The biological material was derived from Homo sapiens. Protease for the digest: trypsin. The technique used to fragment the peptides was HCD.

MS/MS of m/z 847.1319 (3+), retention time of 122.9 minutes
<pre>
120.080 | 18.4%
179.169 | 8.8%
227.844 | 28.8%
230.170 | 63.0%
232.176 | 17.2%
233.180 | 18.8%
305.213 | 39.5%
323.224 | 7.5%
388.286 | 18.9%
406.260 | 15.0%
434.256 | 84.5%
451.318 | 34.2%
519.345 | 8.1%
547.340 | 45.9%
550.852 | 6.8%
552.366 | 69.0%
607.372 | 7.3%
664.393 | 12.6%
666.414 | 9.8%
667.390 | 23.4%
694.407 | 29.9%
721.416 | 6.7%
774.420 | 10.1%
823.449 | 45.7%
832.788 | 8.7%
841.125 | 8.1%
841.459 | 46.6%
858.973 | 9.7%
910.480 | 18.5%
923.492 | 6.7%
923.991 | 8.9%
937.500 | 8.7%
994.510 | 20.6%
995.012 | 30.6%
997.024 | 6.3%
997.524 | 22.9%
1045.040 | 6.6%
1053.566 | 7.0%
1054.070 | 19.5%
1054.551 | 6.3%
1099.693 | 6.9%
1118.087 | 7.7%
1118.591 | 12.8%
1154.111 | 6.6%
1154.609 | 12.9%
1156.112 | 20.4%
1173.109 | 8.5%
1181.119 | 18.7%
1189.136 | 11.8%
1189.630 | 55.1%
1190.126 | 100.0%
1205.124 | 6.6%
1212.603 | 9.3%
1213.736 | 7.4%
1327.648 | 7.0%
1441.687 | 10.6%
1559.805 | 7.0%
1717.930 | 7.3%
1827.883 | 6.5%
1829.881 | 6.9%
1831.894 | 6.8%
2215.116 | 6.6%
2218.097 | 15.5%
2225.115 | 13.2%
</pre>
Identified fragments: y1 = 451.318, y2 = 552.366, y3 = 667.390, y4 = 1099.693, y5 = 1213.736, y5++ = 607.372, y6++ = 664.393, y7++ = 721.416, y10++ = 858.973, y11++ = 923.492, y12++ = 997.024, y13++ = 1053.566, b1 = 434.256, b2 = 547.340, b3 = 694.407, b4 = 823.449, b5 = 910.480, b8 = 1212.603, b12++ = 994.510, b13++ = 1045.040, a1 = 406.260, a2 = 519.345, a3 = 666.414, parent-H2O+++ = 841.125, parent-NH3+++ = 841.459, imm F = 120.080, intact tag = 305.213, y11++ isotope = 923.991, b12++ isotope = 995.012
Sequence: (tmtpro)-ELFESSTNNNK(tmtpro)DTK(tmtpro)
Match confidence: 0.99
Modified residues: a TMTpro tag on the N-terminus, a TMTpro tag on K11 and a TMTpro tag on K14
Calculated monoisotopic mass: 2538.3747 Da
Matched intensity: 52%
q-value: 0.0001
Source protein: Unconventional myosin-VI (MYO6, Q9UM54)
Location: 619-632
Protein's organism: Homo sapiens
Order not fixed by the main ion series: S6-T7